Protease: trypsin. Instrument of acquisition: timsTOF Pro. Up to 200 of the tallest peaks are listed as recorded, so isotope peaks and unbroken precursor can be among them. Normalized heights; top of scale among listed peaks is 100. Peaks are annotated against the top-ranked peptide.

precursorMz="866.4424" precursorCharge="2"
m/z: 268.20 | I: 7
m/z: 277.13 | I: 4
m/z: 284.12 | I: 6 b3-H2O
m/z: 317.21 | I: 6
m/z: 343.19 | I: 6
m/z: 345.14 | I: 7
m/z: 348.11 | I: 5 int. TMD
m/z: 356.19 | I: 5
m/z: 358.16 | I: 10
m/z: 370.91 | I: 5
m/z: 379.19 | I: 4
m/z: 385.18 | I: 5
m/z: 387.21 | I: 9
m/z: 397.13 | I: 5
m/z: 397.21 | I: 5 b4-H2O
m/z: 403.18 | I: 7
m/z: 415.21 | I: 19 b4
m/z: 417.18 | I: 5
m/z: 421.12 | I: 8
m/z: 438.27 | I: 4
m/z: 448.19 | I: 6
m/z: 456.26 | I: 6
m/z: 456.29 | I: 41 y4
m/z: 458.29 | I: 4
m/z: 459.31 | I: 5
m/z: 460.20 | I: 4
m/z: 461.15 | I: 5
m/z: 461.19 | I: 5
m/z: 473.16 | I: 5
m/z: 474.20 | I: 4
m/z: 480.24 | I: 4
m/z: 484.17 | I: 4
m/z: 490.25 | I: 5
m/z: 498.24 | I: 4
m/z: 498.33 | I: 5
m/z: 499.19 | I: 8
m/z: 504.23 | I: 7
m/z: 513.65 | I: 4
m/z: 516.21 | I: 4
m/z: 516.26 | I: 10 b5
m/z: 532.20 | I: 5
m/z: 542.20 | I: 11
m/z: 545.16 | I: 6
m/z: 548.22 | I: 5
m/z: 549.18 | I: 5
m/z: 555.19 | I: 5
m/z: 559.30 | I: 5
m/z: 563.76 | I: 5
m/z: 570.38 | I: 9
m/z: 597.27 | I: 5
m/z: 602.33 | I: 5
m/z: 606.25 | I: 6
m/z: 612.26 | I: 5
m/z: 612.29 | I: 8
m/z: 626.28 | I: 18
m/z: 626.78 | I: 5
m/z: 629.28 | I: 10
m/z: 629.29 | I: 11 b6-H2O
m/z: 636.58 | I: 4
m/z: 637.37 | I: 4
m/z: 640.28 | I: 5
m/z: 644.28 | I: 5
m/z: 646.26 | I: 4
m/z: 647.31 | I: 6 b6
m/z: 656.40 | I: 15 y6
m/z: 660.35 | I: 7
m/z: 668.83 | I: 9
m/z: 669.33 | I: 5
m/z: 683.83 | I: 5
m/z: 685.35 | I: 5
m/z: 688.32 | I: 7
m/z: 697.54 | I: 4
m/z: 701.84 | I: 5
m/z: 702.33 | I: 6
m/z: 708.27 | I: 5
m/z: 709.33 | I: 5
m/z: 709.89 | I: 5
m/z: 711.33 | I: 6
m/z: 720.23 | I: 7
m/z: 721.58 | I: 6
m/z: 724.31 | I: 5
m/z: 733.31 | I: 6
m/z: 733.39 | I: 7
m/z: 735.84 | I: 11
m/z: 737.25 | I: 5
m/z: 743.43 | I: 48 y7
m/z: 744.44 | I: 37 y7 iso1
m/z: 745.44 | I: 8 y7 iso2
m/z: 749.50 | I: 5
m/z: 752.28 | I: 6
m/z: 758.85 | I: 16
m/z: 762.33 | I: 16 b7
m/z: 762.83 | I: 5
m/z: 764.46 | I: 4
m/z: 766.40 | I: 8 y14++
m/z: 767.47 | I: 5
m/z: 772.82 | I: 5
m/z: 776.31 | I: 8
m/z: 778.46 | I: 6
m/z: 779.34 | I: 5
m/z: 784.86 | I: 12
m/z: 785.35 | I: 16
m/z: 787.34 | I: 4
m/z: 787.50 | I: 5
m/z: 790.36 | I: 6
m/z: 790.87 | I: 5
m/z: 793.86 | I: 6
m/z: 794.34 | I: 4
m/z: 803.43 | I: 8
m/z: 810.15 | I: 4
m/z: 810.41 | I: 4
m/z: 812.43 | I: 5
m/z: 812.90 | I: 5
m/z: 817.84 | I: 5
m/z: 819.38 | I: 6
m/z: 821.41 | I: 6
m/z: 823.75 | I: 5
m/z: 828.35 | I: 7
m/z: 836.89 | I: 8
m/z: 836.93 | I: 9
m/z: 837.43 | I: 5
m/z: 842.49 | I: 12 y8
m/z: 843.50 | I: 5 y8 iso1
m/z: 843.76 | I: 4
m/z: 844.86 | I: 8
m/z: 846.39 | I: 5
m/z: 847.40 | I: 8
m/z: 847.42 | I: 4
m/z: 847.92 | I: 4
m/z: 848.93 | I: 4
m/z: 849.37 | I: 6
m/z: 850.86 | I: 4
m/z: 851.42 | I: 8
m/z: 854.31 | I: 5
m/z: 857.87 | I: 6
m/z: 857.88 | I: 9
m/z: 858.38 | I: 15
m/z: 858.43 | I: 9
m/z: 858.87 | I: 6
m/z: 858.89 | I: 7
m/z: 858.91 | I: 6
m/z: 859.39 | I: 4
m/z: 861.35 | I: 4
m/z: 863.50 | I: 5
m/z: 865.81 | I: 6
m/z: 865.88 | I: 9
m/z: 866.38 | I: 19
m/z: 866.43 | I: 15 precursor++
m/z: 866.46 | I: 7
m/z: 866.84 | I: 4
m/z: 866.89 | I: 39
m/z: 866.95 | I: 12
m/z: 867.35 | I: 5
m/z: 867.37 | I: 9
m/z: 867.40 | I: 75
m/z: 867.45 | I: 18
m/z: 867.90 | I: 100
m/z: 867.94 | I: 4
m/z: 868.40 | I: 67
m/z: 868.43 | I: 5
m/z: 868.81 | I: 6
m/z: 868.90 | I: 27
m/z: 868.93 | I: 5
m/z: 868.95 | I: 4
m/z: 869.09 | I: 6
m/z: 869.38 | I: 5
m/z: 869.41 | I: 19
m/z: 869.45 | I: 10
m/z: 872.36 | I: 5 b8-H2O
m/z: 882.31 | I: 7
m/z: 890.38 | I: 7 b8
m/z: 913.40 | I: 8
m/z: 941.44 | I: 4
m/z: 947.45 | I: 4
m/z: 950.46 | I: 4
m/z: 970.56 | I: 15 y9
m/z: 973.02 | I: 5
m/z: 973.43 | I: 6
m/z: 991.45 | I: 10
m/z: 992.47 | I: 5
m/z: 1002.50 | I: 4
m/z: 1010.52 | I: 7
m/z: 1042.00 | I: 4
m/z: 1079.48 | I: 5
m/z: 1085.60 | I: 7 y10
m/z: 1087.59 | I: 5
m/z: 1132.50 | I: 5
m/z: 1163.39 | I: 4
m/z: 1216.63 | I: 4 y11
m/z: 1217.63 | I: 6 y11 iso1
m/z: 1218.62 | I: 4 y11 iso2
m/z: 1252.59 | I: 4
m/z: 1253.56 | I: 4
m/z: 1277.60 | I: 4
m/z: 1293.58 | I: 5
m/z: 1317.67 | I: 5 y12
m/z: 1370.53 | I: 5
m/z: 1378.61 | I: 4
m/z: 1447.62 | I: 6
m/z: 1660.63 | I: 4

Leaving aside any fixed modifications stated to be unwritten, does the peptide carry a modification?
No reportable modification.

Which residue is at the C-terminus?
R, arginine.

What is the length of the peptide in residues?
It has 16 residues.

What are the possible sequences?
EATLTMDQVSSLPALR, very high, 99%

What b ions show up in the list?
b4, b5, b6, b7 and b8.

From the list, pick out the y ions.
y4, y6, y7, y8, y9, y10, y11, y12 and y14.

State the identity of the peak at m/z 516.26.
Identity of m/z 516.26: b5 - the first 5 residues (EATLT), charge 1+.

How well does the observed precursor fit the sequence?
The m/z calculates to 866.4509, so the error is -9.8 ppm.